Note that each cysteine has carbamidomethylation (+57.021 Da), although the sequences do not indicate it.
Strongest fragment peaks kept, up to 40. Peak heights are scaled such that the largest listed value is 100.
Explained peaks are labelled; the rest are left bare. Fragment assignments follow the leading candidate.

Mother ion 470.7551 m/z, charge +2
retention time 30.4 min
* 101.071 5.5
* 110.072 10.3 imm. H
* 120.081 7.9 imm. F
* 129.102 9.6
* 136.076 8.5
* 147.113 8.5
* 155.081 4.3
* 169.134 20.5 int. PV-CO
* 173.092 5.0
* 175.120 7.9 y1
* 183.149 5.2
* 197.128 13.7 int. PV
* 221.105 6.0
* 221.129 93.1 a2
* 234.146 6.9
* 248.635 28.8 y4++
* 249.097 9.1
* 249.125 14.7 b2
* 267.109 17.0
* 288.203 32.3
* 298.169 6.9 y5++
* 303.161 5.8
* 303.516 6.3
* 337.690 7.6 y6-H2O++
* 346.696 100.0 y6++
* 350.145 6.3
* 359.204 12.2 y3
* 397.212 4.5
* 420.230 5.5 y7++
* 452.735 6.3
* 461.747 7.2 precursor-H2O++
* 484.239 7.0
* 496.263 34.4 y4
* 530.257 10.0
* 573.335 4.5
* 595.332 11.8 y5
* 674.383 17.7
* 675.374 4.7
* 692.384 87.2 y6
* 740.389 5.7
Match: TFPVHSPR
P(correct): 0.99
Formula: C43H65N13O11
Calculated mass: 939.4926 Da
Share of listed intensity explained: 70%
Bond coverage: 6 of 7
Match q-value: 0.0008
Protein: Large ribosomal subunit protein bL19 (rplS, A0ABT6THC1)
Neutral mass: 939.496 Da

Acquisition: The biological source of the sample is Cohnella sp. Sample conditions: strain: 56 VKM B-36720; genome: JAZDQE000000000; material: culture supernatant (secretome); extract: in-gel tryptic digest. Proteolysis was carried out with trypsin. The instrument in this experiment was Q Exactive HF; ions were fragmented by HCD.